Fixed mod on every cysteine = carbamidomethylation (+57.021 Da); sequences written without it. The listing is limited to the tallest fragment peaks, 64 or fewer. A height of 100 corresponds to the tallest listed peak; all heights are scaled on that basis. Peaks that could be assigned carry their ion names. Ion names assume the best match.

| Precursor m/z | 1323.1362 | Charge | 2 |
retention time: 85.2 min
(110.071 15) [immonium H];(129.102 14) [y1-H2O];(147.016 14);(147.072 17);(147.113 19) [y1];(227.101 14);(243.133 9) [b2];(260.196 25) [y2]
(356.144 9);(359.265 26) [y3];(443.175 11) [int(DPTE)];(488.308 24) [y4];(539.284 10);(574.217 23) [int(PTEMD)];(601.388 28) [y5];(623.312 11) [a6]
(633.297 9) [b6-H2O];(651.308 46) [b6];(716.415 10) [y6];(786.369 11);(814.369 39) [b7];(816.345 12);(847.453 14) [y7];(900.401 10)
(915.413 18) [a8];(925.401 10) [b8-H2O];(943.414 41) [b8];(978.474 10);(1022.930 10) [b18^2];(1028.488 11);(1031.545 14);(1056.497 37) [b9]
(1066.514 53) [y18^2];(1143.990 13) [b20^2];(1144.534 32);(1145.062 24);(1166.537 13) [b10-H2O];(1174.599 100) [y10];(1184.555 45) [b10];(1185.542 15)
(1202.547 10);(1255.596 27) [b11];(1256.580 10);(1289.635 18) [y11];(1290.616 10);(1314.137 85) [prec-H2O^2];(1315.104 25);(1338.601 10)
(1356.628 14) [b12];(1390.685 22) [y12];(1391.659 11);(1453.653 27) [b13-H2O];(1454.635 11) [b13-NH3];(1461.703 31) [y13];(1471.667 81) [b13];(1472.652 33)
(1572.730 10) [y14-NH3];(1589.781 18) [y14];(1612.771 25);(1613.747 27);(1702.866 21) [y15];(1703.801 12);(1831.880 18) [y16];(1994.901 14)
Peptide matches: {"ELDGVHYELQATDPTEMDIEVIK": 0.99}
Chemical formula: C115H181N27O42S | Calculated monoisotopic mass: 2644.2578 Da | Explained intensity: 73% | Backbone bonds with an ion: 17 of 22 | From protein: ADF-H domain-containing protein (AXG93_2727s1120, A0A176VEX0) | Residues: 170-192 | Organism: Marchantia polymorpha | Neutral mass: 2644.258 Da | Order not fixed by the main ion series: E1-L2, D3-V5, P14-E16

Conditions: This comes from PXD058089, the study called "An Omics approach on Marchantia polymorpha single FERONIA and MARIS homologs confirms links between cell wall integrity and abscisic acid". The sample material stems from Marchantia polymorpha. Conditions of this sample: run type: fraction series; material: thallus with rhizoids; pooled conditions: Tak-1, Tak-2, Mpfer-1, Mpmri-1; extract: strong cation exchange fractionation; fraction: SCX fraction 6. Peptides were generated by digestion with trypsin. MS instrument: Q Exactive Plus | fragmentation: HCD.